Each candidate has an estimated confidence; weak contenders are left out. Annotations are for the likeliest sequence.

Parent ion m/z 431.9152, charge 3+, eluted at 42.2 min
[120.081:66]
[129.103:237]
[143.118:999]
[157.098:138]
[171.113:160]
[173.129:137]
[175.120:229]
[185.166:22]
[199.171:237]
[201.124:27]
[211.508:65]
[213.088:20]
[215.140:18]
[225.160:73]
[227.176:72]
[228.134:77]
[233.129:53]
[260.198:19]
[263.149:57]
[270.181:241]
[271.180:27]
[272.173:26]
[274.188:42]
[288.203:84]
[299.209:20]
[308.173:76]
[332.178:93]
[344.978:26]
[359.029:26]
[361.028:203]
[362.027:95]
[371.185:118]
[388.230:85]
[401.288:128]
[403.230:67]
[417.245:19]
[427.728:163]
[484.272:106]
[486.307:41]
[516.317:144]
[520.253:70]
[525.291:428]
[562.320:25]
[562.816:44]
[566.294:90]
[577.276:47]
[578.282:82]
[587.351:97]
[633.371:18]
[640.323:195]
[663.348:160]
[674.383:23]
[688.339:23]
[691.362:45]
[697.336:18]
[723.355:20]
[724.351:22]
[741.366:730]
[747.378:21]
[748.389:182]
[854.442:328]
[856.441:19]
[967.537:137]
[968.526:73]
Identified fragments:
129.103	GV-CO internal
143.118	a2
157.098	GV internal
171.113	b2
175.120	y1
215.140	IT internal
227.176	LI internal
228.134	b3
263.149	y4++
270.181	IGV internal
274.188	y2
371.185	y6++
388.230	y3
427.728	y7++
484.272	y8++
525.291	y4
562.320	y10++
640.323	y5
723.355	y6-H2O
741.366	y6
854.442	y7
967.537	y8
Call: GIGVLITDHNVR - 0.99
Monoisotopic mass: 1292.7201 Da
Mass error: +2.8 ppm
Matched intensity: 62%
Bond coverage: 10 of 11
Protein match: Lipopolysaccharide export system ATP-binding protein LptB (BruAb1_0153, Q57FL9)
Residues: 223-234
Residues whose order the peaks leave open: G1-I2

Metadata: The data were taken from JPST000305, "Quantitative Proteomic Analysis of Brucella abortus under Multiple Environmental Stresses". The sample comes from Brucella abortus. Conditions of this sample: strain: 104-M; material: cells. The protease here was trypsin. The instrument in this experiment was Q Exactive.